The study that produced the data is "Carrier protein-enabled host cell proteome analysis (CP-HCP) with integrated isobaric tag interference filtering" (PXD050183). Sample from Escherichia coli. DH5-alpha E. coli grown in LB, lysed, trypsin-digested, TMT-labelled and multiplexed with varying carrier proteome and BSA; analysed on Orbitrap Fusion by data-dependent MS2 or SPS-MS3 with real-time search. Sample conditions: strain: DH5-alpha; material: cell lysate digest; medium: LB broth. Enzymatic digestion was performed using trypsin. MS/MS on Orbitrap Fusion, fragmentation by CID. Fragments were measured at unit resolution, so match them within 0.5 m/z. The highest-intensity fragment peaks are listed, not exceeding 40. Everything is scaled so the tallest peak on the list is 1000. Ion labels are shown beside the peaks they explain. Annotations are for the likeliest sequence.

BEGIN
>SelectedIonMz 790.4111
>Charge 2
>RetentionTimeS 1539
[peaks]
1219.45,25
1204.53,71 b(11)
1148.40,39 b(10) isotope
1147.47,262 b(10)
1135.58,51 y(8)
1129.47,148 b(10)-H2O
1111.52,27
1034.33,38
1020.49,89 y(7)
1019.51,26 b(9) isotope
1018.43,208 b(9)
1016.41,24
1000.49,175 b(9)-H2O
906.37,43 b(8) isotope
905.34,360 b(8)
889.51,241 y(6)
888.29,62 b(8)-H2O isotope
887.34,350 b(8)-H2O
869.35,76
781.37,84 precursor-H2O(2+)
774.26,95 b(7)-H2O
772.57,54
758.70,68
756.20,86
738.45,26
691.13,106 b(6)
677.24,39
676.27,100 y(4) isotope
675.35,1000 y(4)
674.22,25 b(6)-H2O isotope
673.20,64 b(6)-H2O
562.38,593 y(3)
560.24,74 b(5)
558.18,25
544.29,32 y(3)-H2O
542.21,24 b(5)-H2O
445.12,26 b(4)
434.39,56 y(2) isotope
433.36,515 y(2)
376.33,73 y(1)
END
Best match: LTDDDMTIIEGK(+229.16) 0.99
PTMs: a TMT 6/10/11-plex tag on K12
Calculated mass: 1578.8014 Da
Source protein: UPF0337 protein YjbJ (yjbJ, P68207)
Residues: 24-35
Order not fixed by the main ion series: L1-D4, T7-I8